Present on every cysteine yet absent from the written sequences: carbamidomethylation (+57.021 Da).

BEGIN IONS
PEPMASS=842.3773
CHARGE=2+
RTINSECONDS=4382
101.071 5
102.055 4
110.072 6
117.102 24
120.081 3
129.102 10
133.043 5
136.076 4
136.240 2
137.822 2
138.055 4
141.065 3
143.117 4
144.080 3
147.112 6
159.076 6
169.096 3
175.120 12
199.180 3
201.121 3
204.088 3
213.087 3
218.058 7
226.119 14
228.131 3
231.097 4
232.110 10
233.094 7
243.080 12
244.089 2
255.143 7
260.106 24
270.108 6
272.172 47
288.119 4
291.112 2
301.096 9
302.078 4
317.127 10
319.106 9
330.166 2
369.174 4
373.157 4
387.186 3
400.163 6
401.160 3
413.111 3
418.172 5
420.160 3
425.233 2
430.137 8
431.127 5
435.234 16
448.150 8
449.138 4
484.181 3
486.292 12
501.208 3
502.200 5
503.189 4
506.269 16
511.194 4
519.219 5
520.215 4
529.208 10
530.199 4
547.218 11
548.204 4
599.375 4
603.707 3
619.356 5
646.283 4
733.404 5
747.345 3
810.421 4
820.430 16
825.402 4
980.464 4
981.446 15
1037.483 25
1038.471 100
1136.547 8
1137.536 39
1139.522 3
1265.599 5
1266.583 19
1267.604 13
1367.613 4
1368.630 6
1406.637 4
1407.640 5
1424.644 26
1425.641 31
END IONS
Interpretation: no reliable match
Observed mass: 1682.740 Da

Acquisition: Organism(s): Mus musculus. Recorded for this sample: genotype: wild type; material: kidney; extract: integral membrane fraction (carbonate-extracted); time: adult. The protease here was trypsin.